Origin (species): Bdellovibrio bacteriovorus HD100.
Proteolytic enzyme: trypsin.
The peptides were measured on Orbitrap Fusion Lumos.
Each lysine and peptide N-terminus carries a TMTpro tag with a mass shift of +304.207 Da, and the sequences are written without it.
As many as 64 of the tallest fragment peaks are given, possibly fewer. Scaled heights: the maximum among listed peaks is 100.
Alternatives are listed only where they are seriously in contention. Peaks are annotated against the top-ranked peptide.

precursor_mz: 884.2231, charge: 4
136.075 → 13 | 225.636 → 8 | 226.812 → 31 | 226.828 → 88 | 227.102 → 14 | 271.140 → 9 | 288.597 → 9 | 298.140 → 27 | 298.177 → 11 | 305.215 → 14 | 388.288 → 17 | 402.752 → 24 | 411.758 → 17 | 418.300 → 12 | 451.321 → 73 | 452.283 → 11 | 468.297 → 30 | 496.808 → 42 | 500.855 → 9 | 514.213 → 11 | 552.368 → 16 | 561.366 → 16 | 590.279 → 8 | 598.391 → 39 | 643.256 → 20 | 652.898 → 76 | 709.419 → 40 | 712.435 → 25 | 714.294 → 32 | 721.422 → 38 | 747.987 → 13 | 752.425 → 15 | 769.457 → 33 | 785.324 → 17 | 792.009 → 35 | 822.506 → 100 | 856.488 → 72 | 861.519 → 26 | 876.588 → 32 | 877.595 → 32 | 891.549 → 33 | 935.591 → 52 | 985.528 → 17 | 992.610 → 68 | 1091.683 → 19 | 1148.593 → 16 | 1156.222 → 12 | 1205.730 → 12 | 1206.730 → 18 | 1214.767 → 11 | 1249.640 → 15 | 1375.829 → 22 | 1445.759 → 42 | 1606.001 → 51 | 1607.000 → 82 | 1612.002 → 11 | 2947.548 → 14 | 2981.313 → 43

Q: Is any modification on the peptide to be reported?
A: Modifications to report: none.

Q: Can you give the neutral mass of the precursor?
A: 3532.863 Da, i.e. (m/z − 1.00728) × 4.

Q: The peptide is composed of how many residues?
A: 28 residues long.

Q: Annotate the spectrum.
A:
- 136.075: Y immonium
- 227.102: int. PE
- 271.140: int. GVN
- 298.140: int. APE
- 298.177: int. PVT
- 305.215: whole tag
- 451.321: y1
- 452.283: b1
- 514.213: int. PEASE
- 598.391: y2
- 643.256: int. PEASEE
- 709.419: b4
- 712.435: y3
- 752.425: y4-NH3
- 769.457: y4
- 822.506: b5
- 856.488: y5
- 935.591: b6
- 985.528: y6
- 992.610: b7
- 1091.683: b8
- 1148.593: y7
- 1205.730: b9
- 1249.640: y8
- 1375.829: b11
- 1445.759: y10

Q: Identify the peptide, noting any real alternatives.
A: FLGSLIGVNVAPEASEEAPVTYESGNFK
Conf.: 99%

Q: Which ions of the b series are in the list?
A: b1, b4, b5, b6, b7, b8, b9 and b11.